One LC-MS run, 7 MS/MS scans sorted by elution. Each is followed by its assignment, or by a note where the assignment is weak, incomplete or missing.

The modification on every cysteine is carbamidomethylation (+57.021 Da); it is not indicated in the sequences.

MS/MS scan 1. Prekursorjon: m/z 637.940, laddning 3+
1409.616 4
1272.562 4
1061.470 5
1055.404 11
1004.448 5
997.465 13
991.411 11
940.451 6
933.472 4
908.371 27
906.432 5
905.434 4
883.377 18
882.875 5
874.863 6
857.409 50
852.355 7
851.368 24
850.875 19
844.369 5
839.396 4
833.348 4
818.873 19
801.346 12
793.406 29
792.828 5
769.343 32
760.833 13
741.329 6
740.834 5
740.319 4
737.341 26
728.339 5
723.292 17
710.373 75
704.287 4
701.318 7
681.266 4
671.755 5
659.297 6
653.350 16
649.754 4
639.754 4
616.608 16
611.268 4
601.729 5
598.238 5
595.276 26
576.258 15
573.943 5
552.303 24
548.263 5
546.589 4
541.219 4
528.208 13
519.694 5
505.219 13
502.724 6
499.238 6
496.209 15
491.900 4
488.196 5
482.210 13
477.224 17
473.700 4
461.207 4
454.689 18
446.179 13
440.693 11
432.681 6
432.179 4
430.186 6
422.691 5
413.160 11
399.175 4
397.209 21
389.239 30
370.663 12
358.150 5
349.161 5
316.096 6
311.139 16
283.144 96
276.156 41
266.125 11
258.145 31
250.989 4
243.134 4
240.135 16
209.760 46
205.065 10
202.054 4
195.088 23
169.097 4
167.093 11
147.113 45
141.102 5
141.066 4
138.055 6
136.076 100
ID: FYGHAM(ox)QGMM(diox)GTYLEK (55%); alternatively FYGHAM(ox)QGM(diox)MGTYLEK (35%)
Annotated peaks under the best match:
136.076	Imm-Y
147.113	y(1)
167.093	int GH-CO
195.088	int GH
243.134	int LE
258.145	y(2)-H2O
266.125	int GHA
276.156	y(2)
283.144	a(2)
311.139	b(2)
358.150	int YGH
389.239	y(3)
413.160	int GHAM(ox)
446.179	b(8)-NH3 2+
454.689	b(8) 2+
477.224	a(4)
502.724	y(8) 2+
505.219	b(4)
548.263	a(5)
552.303	y(4)
576.258	b(5)
601.729	b(10) 2+
616.608	precursor-CH4SO 3+
653.350	y(5)
659.297	b(6)-CH4SO
671.755	b(12)-H2O 2+
710.373	y(6)
723.292	b(6)
769.343	y(14)-CH4SO 2+
792.828	y(14)-NH3 2+
801.346	y(14) 2+
833.348	b(7)-H2O
844.369	b(8)-CH4SO
850.875	y(15)-CH4SO 2+
882.875	y(15) 2+
908.371	b(8)
1004.448	y(8)
1061.470	y(9)
1272.562	y(11)-CH4SO

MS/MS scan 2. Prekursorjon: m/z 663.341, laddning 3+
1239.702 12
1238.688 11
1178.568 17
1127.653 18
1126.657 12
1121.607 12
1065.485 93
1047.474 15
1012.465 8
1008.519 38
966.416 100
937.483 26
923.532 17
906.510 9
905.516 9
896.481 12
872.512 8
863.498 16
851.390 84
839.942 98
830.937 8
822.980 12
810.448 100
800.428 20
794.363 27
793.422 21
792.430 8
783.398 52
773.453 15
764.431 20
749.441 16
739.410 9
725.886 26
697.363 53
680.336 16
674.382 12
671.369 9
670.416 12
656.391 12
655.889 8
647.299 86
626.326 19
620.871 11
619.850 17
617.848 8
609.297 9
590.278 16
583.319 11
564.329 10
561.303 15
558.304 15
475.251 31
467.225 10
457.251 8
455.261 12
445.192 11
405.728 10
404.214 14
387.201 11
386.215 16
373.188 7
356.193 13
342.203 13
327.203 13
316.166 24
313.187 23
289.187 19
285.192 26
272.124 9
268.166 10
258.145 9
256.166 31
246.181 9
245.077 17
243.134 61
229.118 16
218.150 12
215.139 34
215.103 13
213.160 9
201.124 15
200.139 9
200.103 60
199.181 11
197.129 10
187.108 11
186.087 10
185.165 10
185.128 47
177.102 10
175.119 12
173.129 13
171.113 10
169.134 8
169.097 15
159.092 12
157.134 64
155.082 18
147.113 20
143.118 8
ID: ALAAQGANIIVN(deam)GFGDADAAK (90%)
PTMs: deamidation on N12
Annotated peaks:
147.113	y(1)
157.134	a(2)
185.128	b(2)
185.165	int IV-CO
186.087	int QG
187.108	int VN(deam)-CO
200.103	int AQ
200.139	y(2)-H2O
201.124	y(2)-NH3
213.160	int IV
215.103	int VN(deam)
218.150	y(2)
256.166	b(3)
272.124	int VN(deam)G
289.187	y(3)
327.203	b(4)
356.193	int GANI
404.214	y(4)
455.261	b(5)
475.251	y(5)
583.319	b(7)
590.278	y(6)
647.299	y(7)
680.336	b(8)-NH3
697.363	b(8)
792.430	b(9)-H2O
793.422	b(9)-NH3
794.363	y(8)
810.448	b(9)
851.390	y(9)
905.516	b(10)-H2O
906.510	b(10)-NH3
923.532	b(10)
966.416	y(10)
1047.474	y(11)-H2O
1065.485	y(11)
1178.568	y(12)

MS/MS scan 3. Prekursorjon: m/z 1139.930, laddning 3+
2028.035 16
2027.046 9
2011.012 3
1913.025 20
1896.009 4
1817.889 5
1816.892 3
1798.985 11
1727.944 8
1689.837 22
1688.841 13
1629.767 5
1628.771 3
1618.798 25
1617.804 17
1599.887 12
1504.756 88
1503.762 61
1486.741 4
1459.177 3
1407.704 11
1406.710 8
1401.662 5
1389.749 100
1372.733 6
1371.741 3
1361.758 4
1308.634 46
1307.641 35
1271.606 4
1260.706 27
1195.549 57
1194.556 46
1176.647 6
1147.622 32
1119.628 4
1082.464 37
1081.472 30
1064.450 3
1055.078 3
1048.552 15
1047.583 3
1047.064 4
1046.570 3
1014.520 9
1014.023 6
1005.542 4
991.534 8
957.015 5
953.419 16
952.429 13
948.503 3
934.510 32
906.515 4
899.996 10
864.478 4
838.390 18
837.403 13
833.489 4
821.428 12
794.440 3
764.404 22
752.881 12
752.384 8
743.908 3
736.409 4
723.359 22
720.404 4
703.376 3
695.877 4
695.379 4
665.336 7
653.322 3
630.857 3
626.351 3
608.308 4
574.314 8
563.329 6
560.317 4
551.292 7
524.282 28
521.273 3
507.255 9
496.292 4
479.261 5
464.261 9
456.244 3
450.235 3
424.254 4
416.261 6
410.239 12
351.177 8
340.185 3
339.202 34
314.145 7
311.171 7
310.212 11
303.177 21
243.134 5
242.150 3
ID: NVHLSGGVGIGGVLEPLQANPVIIEDNCFIGAR via the M+2 peak (98%)
PTMs: only the fixed ones
Annotated peaks:
242.150	int LQ
243.134	int LE
303.177	y(3)
310.212	int PVI
311.171	int NPV
314.145	int QAN
339.202	int PLQ
340.185	int LEP
351.177	b(3)
410.239	int PLQA
416.261	y(4)
424.254	int NPVI
464.261	b(4)
524.282	int PLQAN
551.292	b(5)
563.329	y(5)
574.314	b(13) 2+
630.857	b(14) 2+
665.336	b(7)
695.379	b(15) 2+
695.877	b(15) 2+ M+1
723.359	y(6)
736.409	a(8)
743.908	b(16) 2+
752.384	y(13) 2+
752.881	y(13) 2+ M+1
764.404	b(8)
821.428	b(9)
837.403	y(7)
864.478	b(18) 2+
899.996	b(19) 2+
906.515	a(10)
934.510	b(10)
948.503	b(20)-NH3 2+
952.429	y(8)
957.015	b(20) 2+
991.534	b(11)
1005.542	b(21) 2+
1014.023	y(18) 2+
1014.520	y(18) 2+ M+1
1046.570	b(22)-NH3 2+
1047.064	b(22)-NH3 2+ M+1
1048.552	b(12)
1055.078	b(22) 2+
1064.450	y(9)-NH3
1081.472	y(9)
1119.628	a(13)
1147.622	b(13)
1194.556	y(10)
1260.706	b(14)
1307.641	y(11)
1308.634	y(11) M+1
1361.758	a(15)
1371.741	b(15)-H2O
1372.733	b(15)-NH3
1389.749	b(15)
1406.710	y(12)
1407.704	y(12) M+1
1486.741	y(13)-NH3
1503.762	y(13)
1504.756	y(13) M+1
1599.887	b(17)
1617.804	y(14)
1618.798	y(14) M+1
1688.841	y(15)
1689.837	y(15) M+1
1727.944	b(18)
1798.985	b(19)
1816.892	y(16)
1817.889	y(16) M+1
1896.009	b(20)-NH3
1913.025	b(20)
2027.046	y(18)
2028.035	y(18) M+1

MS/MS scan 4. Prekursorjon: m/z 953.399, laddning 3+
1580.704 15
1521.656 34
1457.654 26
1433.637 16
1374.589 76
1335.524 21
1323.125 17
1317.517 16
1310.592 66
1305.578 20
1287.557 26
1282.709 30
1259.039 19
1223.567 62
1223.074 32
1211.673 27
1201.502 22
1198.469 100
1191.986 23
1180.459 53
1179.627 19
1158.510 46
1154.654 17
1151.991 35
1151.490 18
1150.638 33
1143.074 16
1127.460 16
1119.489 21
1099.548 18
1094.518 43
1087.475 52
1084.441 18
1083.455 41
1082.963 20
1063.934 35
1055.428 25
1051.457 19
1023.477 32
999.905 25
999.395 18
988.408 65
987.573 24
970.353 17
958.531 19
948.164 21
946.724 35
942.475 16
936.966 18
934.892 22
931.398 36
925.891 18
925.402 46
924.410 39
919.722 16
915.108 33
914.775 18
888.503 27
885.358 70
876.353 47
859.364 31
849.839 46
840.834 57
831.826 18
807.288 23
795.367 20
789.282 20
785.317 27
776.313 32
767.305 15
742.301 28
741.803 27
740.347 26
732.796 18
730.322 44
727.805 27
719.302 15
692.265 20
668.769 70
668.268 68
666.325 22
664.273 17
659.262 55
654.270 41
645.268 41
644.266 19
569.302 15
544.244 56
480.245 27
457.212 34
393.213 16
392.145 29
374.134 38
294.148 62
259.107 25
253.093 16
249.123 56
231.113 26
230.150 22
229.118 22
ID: EFDYHDYLDHFSEAVEEWSYM(ox)K via the M+2 peak (99%)
PTMs: oxidation on M21
Annotated peaks:
229.118	int LD
230.150	y(2)-CH4SO
249.123	a(2)
253.093	int HD
259.107	b(2)-H2O
294.148	y(2)
374.134	b(3)-H2O
392.145	b(3)
393.213	y(3)-CH4SO
457.212	y(3)
480.245	y(4)-CH4SO
544.244	y(4)
659.262	b(10)-H2O 2+
664.273	a(5)
666.325	y(5)-CH4SO
668.268	b(10) 2+
668.769	b(10) 2+ M+1
692.265	b(5)
730.322	y(5)
732.796	b(11)-H2O 2+
741.803	b(11) 2+
742.301	b(11) 2+ M+1
776.313	b(12)-H2O 2+
785.317	b(12) 2+
789.282	b(6)-H2O
795.367	y(6)-CH4SO
807.288	b(6)
840.834	b(13)-H2O 2+
849.839	b(13) 2+
859.364	y(6)
876.353	b(14)-H2O 2+
885.358	b(14) 2+
924.410	y(7)-CH4SO
925.891	b(15)-H2O 2+
931.398	precursor-CH4SO 3+
934.892	b(15) 2+
946.724	precursor-H2O 3+
970.353	b(7)
988.408	y(7)
1023.477	y(8)-CH4SO
1063.934	b(17) 2+
1082.963	y(17) 2+
1087.475	y(8)
1094.518	y(9)-CH4SO
1119.489	y(18)-CH4SO 2+
1151.490	y(18) 2+
1151.991	y(18) 2+ M+1
1158.510	y(9)
1180.459	b(9)-H2O
1198.469	b(9)
1287.557	y(10)
1310.592	y(11)-CH4SO
1317.517	b(10)-H2O
1335.524	b(10)
1374.589	y(11)
1457.654	y(12)-CH4SO
1521.656	y(12)

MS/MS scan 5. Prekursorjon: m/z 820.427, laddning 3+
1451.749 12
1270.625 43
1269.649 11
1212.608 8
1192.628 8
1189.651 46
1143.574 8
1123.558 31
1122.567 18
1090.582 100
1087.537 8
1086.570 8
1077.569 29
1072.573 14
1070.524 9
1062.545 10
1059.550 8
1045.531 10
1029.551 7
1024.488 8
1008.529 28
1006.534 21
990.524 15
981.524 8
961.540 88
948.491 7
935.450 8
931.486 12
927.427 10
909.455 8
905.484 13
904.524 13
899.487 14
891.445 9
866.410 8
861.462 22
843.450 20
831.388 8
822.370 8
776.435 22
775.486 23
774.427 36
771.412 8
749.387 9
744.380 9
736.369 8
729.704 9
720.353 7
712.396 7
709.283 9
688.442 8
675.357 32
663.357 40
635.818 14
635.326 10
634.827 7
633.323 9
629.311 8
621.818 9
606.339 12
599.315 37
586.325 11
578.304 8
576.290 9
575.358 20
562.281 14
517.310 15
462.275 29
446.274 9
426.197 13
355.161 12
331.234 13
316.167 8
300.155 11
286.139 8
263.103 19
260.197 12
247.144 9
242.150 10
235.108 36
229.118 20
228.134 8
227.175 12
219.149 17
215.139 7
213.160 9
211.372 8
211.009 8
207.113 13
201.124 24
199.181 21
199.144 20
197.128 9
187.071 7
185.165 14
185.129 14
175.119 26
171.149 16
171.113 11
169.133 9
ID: VPHNLNVSFN(deam)FVEGESLIMAIK (98%)
PTMs: deamidation on N10
Annotated peaks:
169.133	a(2)
185.129	int AI
187.071	int EG
197.128	b(2)
199.181	int LI-CO
201.124	int SL
207.113	int SF-CO
219.149	int FV-CO
227.175	int LI
228.134	int NL
229.118	int VE
235.108	int SF
247.144	int FV
260.197	y(2)
263.103	int FN(deam)
286.139	int VEG
316.167	int IMA
331.234	y(3)
462.275	y(4)
562.281	b(10) 2+
575.358	y(5)
576.290	int PHNLN
586.325	y(11)-H2O 2+
635.818	b(11) 2+
675.357	b(6)
688.442	y(6)
774.427	b(7)
843.450	b(8)-H2O
861.462	b(8)
904.524	y(8)
961.540	y(9)
990.524	b(9)-H2O
1006.534	y(18) 2+
1008.529	b(9)
1072.573	y(10)-H2O
1090.582	y(10)
1123.558	b(10)
1189.651	y(11)
1270.625	b(11)
1451.749	y(13)

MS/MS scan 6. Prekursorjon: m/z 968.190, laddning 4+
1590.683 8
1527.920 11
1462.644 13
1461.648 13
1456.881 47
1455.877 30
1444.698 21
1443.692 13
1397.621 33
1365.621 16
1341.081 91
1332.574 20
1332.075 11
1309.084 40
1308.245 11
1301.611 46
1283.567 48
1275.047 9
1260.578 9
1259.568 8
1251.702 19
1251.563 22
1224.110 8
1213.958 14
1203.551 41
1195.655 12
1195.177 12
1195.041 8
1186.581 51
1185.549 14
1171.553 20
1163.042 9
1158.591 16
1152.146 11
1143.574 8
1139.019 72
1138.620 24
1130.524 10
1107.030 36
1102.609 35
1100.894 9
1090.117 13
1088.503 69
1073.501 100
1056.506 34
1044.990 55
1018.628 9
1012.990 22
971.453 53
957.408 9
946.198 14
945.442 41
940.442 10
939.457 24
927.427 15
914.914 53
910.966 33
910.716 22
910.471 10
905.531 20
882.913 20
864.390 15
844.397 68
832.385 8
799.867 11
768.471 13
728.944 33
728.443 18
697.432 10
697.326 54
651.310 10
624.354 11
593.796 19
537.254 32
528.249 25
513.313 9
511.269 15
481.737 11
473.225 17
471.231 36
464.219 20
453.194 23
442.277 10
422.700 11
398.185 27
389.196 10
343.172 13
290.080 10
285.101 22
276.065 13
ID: ADRQPEFTQIDCETSFLTEQEIRDLFEDM(ox)MR via the M+3 peak (60%); alternatively ADRQPEFTQIDCETSFLTEQEIRDLFEDMM(ox)R via the M+3 peak (40%)
Annotated peaks under the best match:
276.065	int DC
290.080	int CE
343.172	b(3)
389.196	y(3)-CH4SO
422.700	b(7) 2+
453.194	y(3)
464.219	b(8)-H2O 2+
471.231	b(4)
473.225	b(8) 2+
528.249	b(9)-H2O 2+
537.254	b(9) 2+
593.796	b(10) 2+
651.310	b(11) 2+
697.326	b(6)
799.867	y(12) 2+
832.385	y(13)-CH4SO 2+
844.397	b(7)
864.390	y(13) 2+
882.913	y(14)-CH4SO 2+
914.914	y(14) 2+
927.427	b(8)-H2O
939.457	y(15)-CH4SO 2+
945.442	b(8)
957.408	y(7)
971.453	y(15) 2+
1012.990	y(16)-CH4SO 2+
1044.990	y(16) 2+
1056.506	y(17)-CH4SO 2+
1073.501	b(9)
1088.503	y(17) 2+
1107.030	y(18)-CH4SO 2+
1130.524	y(18)-NH3 2+
1139.019	y(18) 2+
1158.591	a(10)
1171.553	y(19)-CH4SO 2+
1186.581	b(10)
1195.041	y(19)-NH3 2+
1203.551	y(19) 2+
1251.563	y(20)-CH4SO 2+
1275.047	y(20)-NH3 2+
1283.567	y(20) 2+
1301.611	b(11)
1309.084	y(21)-CH4SO 2+
1332.075	y(21)-H2O 2+
1332.574	y(21)-NH3 2+
1341.081	y(21) 2+
1365.621	y(22)-CH4SO 2+
1397.621	y(22) 2+
1461.648	b(12)
1462.644	b(12) M+1
1590.683	b(13)

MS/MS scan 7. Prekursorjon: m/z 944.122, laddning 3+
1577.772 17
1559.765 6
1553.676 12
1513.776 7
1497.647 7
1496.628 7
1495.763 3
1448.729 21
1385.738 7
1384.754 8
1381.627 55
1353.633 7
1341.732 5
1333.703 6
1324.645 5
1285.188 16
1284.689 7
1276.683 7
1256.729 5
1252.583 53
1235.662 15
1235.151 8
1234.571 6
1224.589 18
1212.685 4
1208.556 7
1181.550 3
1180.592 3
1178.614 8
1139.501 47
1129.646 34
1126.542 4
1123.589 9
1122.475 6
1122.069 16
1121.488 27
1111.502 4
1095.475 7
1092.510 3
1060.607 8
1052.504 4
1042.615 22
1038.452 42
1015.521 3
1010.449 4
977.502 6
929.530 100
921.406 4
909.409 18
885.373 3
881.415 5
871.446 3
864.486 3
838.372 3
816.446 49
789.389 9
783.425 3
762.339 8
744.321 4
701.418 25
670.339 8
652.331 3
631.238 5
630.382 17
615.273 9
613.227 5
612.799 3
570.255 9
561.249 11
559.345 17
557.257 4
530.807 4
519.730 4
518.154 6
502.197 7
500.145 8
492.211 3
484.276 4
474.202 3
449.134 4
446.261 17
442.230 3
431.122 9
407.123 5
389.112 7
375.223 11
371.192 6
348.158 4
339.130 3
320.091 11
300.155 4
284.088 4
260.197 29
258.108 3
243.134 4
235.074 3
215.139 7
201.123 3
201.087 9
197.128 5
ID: AEEERFFETIEN(deam)GM(ox)SILDAALADLK via the M+1 peak (90%)
PTMs: deamidation on N12 and oxidation on M14
Annotated peaks:
197.128	int TI-H2O
201.087	b(2)
201.123	int SI
215.139	int TI
235.074	int M(ox)S
243.134	int IE
258.108	int DAA
260.197	y(2)
300.155	int LDA
320.091	int N(deam)GM(ox)
348.158	int M(ox)SI
371.192	int LDAA
375.223	y(3)
407.123	int N(deam)GM(ox)S
446.261	y(4)
449.134	int EN(deam)GM(ox)
519.730	b(8) 2+
559.345	y(5)
561.249	b(9)-H2O 2+
570.255	b(9) 2+
615.273	b(5)
630.382	y(6)
701.418	y(7)
762.339	b(6)
789.389	y(15) 2+
816.446	y(8)
881.415	a(7)
885.373	b(15)-H2O 2+
909.409	b(7)
929.530	y(9)
1038.452	b(8)
1042.615	y(10)
1111.502	a(9)
1121.488	b(9)-H2O
1122.475	b(9)-NH3
1129.646	y(11)
1139.501	b(9)
1212.685	y(12)-CH4SO
1224.589	a(10)
1234.571	b(10)-H2O
1252.583	b(10)
1276.683	y(12)
1333.703	y(13)
1353.633	a(11)
1381.627	b(11)
1448.729	y(14)
1513.776	y(15)-CH4SO
1553.676	b(13)
1559.765	y(15)-H2O
1577.772	y(15)

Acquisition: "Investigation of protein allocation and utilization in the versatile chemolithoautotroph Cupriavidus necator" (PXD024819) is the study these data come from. Organism(s): Cupriavidus necator H16. Recorded for this sample: strain: H16 (DSM 428); genome: GCA_000009285.2; material: whole cells; setting: chemostat steady state; medium: minimal medium, ammonium limitation (fructose carbon source); dilution rate: 0.20 per hour. For digestion, trypsin was used. Spectra were acquired by HCD fragmentation; the instrument was Q Exactive HF.